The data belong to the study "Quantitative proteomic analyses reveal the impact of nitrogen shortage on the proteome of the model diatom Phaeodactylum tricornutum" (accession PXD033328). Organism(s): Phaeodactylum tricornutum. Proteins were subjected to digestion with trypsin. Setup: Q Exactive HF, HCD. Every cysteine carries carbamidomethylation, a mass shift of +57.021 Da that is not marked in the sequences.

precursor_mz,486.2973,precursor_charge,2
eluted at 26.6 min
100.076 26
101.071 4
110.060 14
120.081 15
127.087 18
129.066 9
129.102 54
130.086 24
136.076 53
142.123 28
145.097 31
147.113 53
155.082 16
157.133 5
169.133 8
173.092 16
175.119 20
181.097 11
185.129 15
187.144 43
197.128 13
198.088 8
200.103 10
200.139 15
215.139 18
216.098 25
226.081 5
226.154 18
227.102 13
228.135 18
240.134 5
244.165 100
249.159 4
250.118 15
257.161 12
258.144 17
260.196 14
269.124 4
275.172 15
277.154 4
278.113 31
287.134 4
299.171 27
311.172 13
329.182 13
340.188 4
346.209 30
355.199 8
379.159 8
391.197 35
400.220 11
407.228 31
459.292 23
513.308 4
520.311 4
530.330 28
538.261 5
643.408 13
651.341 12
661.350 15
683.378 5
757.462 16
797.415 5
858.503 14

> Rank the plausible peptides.
  ITNLALAQK (very high)

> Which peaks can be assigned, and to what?
101.071: imm(Q), 129.102: y1-H2O, 130.086: y1-NH3, 147.113: y1, 187.144: a2, 197.128: b2-H2O, 215.139: b2, 257.161: y2-H2O, 258.144: y2-NH3, 275.172: y2, 299.171: internal-NLA, 311.172: b3-H2O, 329.182: b3, 346.209: y3, 400.220: internal-TNLA, 459.292: y4, 513.308: b5, 530.330: y5, 643.408: y6, 757.462: y7, 858.503: y8
Likely also present: ATNYLYPK (2+), giving 173.092: b2, 244.165: y2, 287.134: b3, 407.228: y3, 520.311: y4, 683.378: y5, 797.415: y6